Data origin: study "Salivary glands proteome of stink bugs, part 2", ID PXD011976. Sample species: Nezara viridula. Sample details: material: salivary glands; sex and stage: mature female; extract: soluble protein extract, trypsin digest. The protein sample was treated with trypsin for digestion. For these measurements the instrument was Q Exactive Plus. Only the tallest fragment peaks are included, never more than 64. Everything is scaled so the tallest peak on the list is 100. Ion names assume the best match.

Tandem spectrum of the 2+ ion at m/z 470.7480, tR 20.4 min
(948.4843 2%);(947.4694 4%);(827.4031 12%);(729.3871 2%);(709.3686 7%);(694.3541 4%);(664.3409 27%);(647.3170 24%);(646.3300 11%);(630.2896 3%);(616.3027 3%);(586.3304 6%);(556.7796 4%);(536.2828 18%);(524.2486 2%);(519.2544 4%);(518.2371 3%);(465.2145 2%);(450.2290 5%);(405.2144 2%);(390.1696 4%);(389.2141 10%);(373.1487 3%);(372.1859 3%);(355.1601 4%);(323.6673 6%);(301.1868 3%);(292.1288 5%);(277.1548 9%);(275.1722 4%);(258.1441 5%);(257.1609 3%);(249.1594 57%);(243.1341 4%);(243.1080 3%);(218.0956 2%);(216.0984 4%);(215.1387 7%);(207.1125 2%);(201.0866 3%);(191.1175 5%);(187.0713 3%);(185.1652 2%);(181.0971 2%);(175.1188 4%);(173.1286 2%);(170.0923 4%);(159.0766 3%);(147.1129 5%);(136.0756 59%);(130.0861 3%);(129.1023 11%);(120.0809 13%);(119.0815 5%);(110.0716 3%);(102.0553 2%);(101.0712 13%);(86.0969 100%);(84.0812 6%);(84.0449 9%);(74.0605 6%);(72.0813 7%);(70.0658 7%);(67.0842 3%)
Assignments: 147.1129 -> y1, 275.1722 -> y2, 389.2141 -> y3, 536.2828 -> y4, 664.3409 -> y5, 827.4031 -> y6, 277.1548 -> b2, 405.2144 -> b3, 129.1023 -> y1-H2O, 130.0861 -> y1-NH3, 257.1609 -> y2-H2O, 258.1441 -> y2-NH3, 372.1859 -> y3-NH3, 519.2544 -> y4-NH3, 647.3170 -> y5-NH3, 249.1594 -> a2, 243.1080 -> internal NQ, 292.1288 -> internal YQ, 518.2371 -> internal QFNQ, 84.0449 -> imm. Q-NH3, 84.0812 -> imm. K-NH3, 86.0969 -> imm. L/I, 101.0712 -> imm. Q, 120.0809 -> imm. F, 136.0756 -> imm. Y
Ranking:
  LYQFNQK	secure, 99%
Calculated monoisotopic mass: 939.4814 Da | Mass error: +0.0 ppm | Matched intensity: 72% | Bonds covered: 6 of 6 | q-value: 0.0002